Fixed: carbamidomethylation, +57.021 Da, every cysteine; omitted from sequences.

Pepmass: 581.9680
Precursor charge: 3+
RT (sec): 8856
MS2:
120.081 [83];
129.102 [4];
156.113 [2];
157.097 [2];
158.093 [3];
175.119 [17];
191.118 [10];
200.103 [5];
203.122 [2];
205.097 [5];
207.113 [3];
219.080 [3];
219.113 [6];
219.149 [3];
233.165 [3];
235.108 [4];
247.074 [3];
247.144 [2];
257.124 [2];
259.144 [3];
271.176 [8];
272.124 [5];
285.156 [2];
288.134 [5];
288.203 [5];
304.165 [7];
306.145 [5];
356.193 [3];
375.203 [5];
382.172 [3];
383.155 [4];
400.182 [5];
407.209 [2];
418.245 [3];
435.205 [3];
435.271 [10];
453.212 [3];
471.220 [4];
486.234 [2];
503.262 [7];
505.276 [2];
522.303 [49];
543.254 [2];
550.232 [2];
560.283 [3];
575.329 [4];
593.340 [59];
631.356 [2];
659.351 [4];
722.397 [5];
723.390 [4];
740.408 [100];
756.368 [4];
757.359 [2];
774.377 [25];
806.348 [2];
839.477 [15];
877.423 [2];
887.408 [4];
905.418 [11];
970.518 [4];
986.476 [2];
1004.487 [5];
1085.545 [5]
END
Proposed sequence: FGVAQGVDMVFASFIR
Est. probability: 99%
Also possible: -
Elemental formula: C81H122N20O21S; From protein: Pyruvate kinase (pklr, A0A8C4E580); Taxon: Dicentrarchus labrax
Annotation: [(120.08, "immonium F"), (129.10, "int. GV-28"), (157.10, "int. GV"), (158.09, "y_1-17"), (175.12, "y_1"), (191.12, "int. FA-28"), (200.10, "int. AQ"), (205.10, "b_2"), (207.11, "int. SF-28"), (219.08, "int. DM-28"), (219.11, "int. FA"), (219.15, "int. VF-28"), (235.11, "int. SF"), (247.07, "int. DM"), (247.14, "int. VF"), (257.12, "int. AQG"), (271.18, "y_2-17"), (272.12, "int. GVD"), (285.16, "int. QGV"), (288.13, "int. FAS-18"), (288.20, "y_2"), (304.17, "b_3"), (306.15, "int. FAS"), (356.19, "int. GVAQ"), (375.20, "b_4"), (400.18, "int. QGVD"), (418.25, "y_3-17"), (435.27, "y_3"), (453.21, "int. FASF"), (486.23, "b_5-17"), (503.26, "b_5"), (505.28, "y_4-17"), (522.30, "y_4"), (543.25, "b_6-17"), (560.28, "b_6"), (575.33, "y_5-18"), (593.34, "y_5"), (631.36, "a_7"), (659.35, "b_7"), (722.40, "y_6-18"), (740.41, "y_6"), (756.37, "b_8-18"), (774.38, "b_8"), (839.48, "y_7"), (877.42, "a_9"), (887.41, "b_9-18"), (905.42, "b_9"), (970.52, "y_8"), (986.48, "b_10-18"), (1004.49, "b_10"), (1085.55, "y_9")]

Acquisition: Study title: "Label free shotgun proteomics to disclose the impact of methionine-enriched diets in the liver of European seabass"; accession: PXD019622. The sample was obtained from Dicentrarchus labrax. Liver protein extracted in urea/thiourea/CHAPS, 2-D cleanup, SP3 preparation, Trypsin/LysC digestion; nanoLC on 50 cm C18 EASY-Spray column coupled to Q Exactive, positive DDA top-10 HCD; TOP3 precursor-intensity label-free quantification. The sample: material: liver; time: 85 days of feeding. The digest was prepared with trypsin. MS instrument: Q Exactive.